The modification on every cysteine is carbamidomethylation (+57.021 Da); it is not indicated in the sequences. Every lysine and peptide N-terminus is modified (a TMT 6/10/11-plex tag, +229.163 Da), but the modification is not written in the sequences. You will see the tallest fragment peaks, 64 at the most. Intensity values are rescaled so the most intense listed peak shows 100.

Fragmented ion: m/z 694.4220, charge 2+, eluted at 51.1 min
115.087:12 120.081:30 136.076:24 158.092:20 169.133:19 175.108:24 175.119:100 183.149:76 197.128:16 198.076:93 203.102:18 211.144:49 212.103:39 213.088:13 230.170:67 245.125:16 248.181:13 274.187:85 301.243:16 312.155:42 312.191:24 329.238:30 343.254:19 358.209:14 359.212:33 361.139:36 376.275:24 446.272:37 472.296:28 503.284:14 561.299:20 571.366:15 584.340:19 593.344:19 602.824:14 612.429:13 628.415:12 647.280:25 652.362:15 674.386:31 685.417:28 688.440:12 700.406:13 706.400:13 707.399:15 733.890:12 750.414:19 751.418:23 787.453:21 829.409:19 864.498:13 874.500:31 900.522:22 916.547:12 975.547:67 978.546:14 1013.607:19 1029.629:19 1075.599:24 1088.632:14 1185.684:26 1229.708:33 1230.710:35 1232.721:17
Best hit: ELVESLLLSR (near certain)
Modifications: only the fixed ones
Elemental formula: C59[13C]4H111N14[15N]O19
Calculated mass: 1386.8285 Da
Error: +0.7 ppm
Matched intensity: 24%
Measured neutral mass: 1386.829 Da
Order not fixed by the main ion series: S5-L6, L8-S9
Ions assigned: y1-NH3 at 158.092, y1 at 175.119, cleaved tag at 230.170, y2-NH3 at 245.125, y3-NH3 at 358.209, b1 at 359.212, b2 at 472.296, b3 at 571.366, parent-H2O++ at 685.417, y6 at 688.440, b4 at 700.406, b6 at 900.522, y8 at 916.547, b7 at 1013.607, y9 at 1029.629

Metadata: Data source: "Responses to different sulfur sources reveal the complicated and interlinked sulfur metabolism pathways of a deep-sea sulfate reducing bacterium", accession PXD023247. The biological source of the sample is Oceanidesulfovibrio marinus. Sample details: run type: fraction series; strain: CS1; material: cells. Peptides were generated by digestion with trypsin. Which instrument and fragmentation? Q Exactive Plus and HCD.